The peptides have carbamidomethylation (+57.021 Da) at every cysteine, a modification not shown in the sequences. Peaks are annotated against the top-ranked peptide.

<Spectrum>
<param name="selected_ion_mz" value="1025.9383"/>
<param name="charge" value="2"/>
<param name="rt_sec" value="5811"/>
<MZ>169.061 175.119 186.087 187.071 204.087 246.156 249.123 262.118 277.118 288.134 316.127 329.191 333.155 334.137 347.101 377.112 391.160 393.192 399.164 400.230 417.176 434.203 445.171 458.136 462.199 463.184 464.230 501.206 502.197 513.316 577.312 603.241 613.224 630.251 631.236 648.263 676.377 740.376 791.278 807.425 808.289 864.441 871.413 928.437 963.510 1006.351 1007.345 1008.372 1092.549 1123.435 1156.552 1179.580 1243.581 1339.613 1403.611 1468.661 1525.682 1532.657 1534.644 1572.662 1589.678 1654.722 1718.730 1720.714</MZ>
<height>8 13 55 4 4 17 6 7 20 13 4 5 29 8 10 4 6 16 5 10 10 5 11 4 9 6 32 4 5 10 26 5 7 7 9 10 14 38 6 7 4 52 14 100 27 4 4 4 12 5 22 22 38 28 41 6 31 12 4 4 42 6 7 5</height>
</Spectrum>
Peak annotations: 175.119 [y1], 246.156 [y2], 393.192 [y3], 464.230 [y4], 577.312 [y5], 740.376 [y6], 871.413 [y7], 928.437 [y8], 1156.552 [y10], 1243.581 [y11], 1403.611 [y12], 1532.657 [y13], 1589.678 [y14], 1718.730 [y15], 186.087 [b2], 333.155 [b3], 462.199 [b4], 648.263 [b6], 808.289 [b7], 1123.435 [b10], 329.191 [y3-CH4SO], 400.230 [y4-CH4SO], 513.316 [y5-CH4SO], 676.377 [y6-CH4SO], 864.441 [y8-CH4SO], 963.510 [y9-CH4SO], 1092.549 [y10-CH4SO], 1179.580 [y11-CH4SO], 1339.613 [y12-CH4SO], 1468.661 [y13-CH4SO], 1525.682 [y14-CH4SO], 1572.662 [y14-NH3], 1654.722 [y15-CH4SO], 169.061 [b2-NH3], 316.127 [b3-NH3], 445.171 [b4-NH3], 501.206 [b5-H2O], 502.197 [b5-NH3], 630.251 [b6-H2O], 631.236 [b6-NH3], 1006.351 [b9-H2O], 1007.345 [b9-NH3], 434.203 [a4], 187.071 [internal EG], 249.123 [internal FE-CO], 262.118 [internal NF], 277.118 [internal FE], 334.137 [internal FEG], 347.101 [internal GEC], 377.112 [internal ECS], 391.160 [internal NFE], 463.184 [internal FEGE]
Putative peptide: ANFEGECSEVGMYLAM[+15.9949]AR
ID confidence: high, 99%
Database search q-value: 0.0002 | Residues whose order the peaks leave open: A1-N2, E9-V10

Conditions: The protease used was trypsin.